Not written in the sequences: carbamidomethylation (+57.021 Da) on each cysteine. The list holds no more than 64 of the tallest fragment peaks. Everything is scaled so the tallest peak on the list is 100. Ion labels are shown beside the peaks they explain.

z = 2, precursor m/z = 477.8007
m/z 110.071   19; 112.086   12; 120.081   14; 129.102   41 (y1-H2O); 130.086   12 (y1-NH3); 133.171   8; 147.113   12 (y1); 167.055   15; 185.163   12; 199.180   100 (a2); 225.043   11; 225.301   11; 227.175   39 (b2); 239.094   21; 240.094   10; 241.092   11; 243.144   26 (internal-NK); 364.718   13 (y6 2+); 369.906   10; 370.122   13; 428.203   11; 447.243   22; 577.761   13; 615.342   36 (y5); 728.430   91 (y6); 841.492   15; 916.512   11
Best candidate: IIIENKPK [60%]; else something unlisted [40%]
Observed mass: 953.587 Da

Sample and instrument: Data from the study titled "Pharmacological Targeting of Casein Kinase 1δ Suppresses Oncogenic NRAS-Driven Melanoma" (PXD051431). The sample was taken from Homo sapiens. The study asks how oncogenic NRAS Q61 mutants are stabilised in melanoma and identifies CK1δ and the deubiquitinase USP46 as regulators. Tandem affinity purification coupled to mass spectrometry was used to find interactors of FLAG-S-tagged NRAS Q61R and USP46, compared with an empty vector control, in melanoma cells. Conditions of this sample: material: cells; treatment: bait: FLAG-S-USP46; extract: tandem affinity purification (anti-FLAG then S-protein). The proteins were cleaved with trypsin. Tandem mass spectra were obtained on Q Exactive by means of HCD fragmentation.